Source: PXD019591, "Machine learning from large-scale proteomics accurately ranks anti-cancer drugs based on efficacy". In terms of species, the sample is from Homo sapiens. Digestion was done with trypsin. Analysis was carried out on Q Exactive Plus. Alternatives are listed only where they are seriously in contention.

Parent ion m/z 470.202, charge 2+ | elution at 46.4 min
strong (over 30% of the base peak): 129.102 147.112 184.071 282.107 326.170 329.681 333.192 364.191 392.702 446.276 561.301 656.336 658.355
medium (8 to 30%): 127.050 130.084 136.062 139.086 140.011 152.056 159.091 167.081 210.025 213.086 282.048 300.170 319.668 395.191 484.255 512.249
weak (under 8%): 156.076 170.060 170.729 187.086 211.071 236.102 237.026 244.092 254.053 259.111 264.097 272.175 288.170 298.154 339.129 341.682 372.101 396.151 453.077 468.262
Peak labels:
y1 +K: 147.112
y2 +W: 333.192
y3 +L: 446.276
y4 +D: 561.301
y5 +P: 658.355
y5²⁺: 329.681
b3 +GGS[+79.9663]: 282.048
y1-H2O: 129.102
y1-NH3: 130.084
y6-H3PO4²⁺: 364.191
y7-H3PO4²⁺: 392.702
b3-H3PO4: 184.071
b5-H3PO4: 396.151
a3: 254.053
int(PD): 213.086
int(LW-CO): 272.175
int(LW): 300.170
int(PDL): 326.170
int(PDLW): 512.249
immonium W: 159.091
Candidate sequences:
1. GGS[+79.9663]PDLWK (firm)
Modified residues: phosphorylation on S3 | Elemental formula: C39H59N10O15P | Bonds covered: 5 of 7 | Precursor neutral mass: 938.389 Da